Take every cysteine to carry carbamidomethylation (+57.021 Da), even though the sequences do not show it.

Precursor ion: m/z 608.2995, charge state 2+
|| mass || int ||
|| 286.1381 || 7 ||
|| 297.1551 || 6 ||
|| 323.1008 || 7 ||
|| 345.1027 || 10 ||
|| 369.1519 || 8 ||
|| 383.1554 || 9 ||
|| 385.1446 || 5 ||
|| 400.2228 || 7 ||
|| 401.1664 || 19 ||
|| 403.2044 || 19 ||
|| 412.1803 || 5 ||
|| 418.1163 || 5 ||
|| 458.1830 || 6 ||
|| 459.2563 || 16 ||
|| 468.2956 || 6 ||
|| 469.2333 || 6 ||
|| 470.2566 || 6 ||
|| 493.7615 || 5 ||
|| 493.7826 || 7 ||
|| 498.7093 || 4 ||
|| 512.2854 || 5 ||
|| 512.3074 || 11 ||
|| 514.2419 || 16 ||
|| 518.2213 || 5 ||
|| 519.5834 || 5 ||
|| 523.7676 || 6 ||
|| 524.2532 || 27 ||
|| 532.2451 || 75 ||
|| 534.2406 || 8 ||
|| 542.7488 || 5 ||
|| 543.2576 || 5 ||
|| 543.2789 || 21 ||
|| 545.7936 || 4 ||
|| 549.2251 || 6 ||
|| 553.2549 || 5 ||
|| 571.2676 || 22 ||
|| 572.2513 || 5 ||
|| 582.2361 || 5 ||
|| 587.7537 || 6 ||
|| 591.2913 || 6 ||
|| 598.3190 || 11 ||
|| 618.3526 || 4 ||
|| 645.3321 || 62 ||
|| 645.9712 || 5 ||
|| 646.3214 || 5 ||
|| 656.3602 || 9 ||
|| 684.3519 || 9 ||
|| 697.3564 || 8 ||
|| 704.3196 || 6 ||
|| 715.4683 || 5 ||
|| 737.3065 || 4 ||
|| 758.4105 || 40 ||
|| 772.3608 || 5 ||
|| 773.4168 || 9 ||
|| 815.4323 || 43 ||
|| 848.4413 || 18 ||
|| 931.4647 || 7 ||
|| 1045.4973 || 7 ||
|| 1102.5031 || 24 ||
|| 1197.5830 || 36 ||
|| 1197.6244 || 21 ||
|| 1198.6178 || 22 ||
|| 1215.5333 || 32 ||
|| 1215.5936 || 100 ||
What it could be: {"LGDDGLIENNR": 0.99}
Elemental formula: C49H82N16O20 | Precursor mass error: -3.8 ppm | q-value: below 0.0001 | Neutral mass: 1214.584 Da | Residues whose order the peaks leave open: N9-R11
Identified fragments: [(403.2044, "y3"), (532.2451, "y4"), (645.3321, "y5"), (758.4105, "y6"), (815.4323, "y7"), (1045.4973, "y9"), (1102.5031, "y10"), (286.1381, "b3"), (401.1664, "b4"), (458.1830, "b5"), (571.2676, "b6"), (684.3519, "b7"), (514.2419, "y4-18"), (542.7488, "y10-18^2+"), (383.1554, "b4-18"), (553.2549, "b6-18"), (656.3602, "a7"), (1215.5936, "precursor"), (345.1027, "internal-GDDG"), (470.2566, "internal-LIEN")]

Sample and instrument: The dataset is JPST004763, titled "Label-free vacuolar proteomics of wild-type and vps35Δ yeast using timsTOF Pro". The sample material stems from Saccharomyces cerevisiae. Experimental condition: strain: BY4741; material: isolated vacuoles; genotype: vps35 deletion; time: stationary phase. The digesting enzyme was trypsin. The mass spectrometer was timsTOF Pro.